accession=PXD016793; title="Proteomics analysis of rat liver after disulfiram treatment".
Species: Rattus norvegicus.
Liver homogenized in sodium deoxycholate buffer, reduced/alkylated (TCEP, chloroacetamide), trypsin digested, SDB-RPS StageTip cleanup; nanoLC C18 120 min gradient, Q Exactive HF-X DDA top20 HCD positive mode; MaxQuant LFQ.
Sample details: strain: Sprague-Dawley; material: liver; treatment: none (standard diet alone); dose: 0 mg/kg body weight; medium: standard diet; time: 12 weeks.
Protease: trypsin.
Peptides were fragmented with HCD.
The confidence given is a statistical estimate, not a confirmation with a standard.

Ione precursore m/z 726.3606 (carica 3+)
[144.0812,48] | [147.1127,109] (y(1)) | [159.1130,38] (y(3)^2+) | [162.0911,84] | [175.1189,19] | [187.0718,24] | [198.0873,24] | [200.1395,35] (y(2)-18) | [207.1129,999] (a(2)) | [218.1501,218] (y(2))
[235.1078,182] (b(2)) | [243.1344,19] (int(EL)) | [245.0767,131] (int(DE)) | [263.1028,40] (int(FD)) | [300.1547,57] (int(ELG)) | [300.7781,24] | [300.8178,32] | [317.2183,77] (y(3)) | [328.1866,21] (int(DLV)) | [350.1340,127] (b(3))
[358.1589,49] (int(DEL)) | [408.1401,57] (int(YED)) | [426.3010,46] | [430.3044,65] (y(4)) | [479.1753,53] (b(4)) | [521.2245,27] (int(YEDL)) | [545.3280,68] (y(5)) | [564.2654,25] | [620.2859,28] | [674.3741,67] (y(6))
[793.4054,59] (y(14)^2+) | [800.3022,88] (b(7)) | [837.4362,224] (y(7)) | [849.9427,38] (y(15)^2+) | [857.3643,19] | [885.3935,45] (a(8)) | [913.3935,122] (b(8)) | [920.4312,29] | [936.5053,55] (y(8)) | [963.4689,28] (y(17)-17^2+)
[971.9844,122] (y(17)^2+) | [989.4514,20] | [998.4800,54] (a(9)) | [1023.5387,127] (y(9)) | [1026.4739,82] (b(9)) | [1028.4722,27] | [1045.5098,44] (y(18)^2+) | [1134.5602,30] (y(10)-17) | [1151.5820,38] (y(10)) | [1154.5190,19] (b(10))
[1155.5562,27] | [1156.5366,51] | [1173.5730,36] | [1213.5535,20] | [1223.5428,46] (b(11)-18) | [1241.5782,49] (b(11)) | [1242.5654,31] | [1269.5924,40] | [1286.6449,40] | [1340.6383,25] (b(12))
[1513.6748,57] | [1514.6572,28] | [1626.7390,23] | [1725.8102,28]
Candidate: SFDELGEIIQSVYEDLVAK + a sodium ion in place of a proton (+21.982 Da) (site open)
Confidence in the match: 90%
Competing matches: none
Neutral mass: 2176.060 Da